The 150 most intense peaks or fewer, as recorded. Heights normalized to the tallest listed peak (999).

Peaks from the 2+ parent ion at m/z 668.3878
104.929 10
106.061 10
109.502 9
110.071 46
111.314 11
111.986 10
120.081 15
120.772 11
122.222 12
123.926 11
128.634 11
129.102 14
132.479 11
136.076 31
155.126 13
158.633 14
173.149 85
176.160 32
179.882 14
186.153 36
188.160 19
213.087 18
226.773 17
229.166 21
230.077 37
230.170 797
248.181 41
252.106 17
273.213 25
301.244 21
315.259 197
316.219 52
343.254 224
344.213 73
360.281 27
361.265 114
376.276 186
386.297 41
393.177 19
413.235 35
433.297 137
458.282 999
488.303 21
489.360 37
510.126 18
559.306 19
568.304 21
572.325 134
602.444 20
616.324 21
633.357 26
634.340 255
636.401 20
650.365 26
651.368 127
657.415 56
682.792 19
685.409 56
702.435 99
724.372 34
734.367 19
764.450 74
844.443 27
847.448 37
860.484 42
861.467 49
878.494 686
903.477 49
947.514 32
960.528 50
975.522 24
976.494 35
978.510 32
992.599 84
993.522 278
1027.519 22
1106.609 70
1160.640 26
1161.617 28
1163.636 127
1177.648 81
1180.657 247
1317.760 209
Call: (tmt)-LDNIW(diox)GK(tmt), probability 90%
Modifications: a TMT 6/10/11-plex tag on the N-terminus, dioxidation on W5 and a TMT 6/10/11-plex tag on K7 | Elemental formula: C55[13C]8H100N12[15N]2O17 | Cleavages seen: 6 of 6 | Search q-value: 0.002 | Neutral mass: 1334.761 Da | Order not shown by the fragments: none
Fragment assignments: 230.077 (internal-DN), 230.170 (tag ion), 315.259 (a1), 343.254 (b1), 376.276 (y1), 433.297 (y2), 458.282 (b2), 572.325 (b3), 633.357 (y3-H2O), 634.340 (y3-NH3), 651.368 (y3), 657.415 (a4), 685.409 (b4), 764.450 (y4), 861.467 (y5-NH3), 878.494 (y5), 903.477 (b5), 976.494 (y6-NH3), 993.522 (y6)

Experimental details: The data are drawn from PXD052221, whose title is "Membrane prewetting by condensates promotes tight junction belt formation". The sample under study is from Canis lupus familiaris. Conditions of this sample: strain: MDCK-II. Proteins were proteolysed with trypsin. MS used: Orbitrap Fusion Lumos.